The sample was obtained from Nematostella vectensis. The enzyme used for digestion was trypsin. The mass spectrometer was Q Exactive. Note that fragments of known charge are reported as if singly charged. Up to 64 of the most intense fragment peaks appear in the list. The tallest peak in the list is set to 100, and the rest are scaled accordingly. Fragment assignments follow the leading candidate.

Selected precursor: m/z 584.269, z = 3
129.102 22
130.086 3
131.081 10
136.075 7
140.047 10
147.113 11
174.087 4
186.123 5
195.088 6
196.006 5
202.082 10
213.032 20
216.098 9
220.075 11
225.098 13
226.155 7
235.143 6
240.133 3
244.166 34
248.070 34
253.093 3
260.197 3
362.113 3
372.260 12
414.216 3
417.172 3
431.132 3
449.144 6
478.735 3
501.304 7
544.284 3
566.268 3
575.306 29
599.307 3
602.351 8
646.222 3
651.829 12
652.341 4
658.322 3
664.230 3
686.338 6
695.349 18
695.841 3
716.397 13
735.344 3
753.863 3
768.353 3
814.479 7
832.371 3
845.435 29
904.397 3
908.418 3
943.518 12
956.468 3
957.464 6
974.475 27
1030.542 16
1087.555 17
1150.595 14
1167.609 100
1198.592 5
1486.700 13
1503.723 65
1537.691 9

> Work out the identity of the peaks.
1503.723: y13, 244.166: y2, 248.070: b2, 845.435: y7, 974.475: y8, 129.102: y1-18, 695.349: y12^2, 1087.555: y9, 1486.700: y13-17, 716.397: y6, 651.829: y11^2, 372.260: y3, 220.075: a2, 147.113: y1, 202.082: int. NS, 216.098: int. SQ, 602.351: y5, 501.304: y4, 226.155: y2-18, 957.464: y8-17, 686.338: y12-18^2, 449.144: b4, 1198.592: y10-17, 174.087: int. NS-28, 478.735: y8-18^2, 544.284: y9^2, 599.307: y10-18^2, 130.086: y1-17, 646.222: b6-18, 417.172: int. NSSQ, 362.113: b3, 956.468: y8-18, 832.371: y14^2, 414.216: y7-18^2, 664.230: b6, 431.132: b4-18

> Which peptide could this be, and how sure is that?
SC[Carbamidomethyl]NSSQLEENTEKPK - confident

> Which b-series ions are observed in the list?
b2, b3, b4 and b6.

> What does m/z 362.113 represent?
For m/z 362.113, the assignment is b3: the first 3 residues (SCN), charge 1+.

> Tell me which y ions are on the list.
y1, y2, y3, y4, y5, y6, y7, y8, y9, y11, y12, y13 and y14.

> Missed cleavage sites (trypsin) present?
No, none.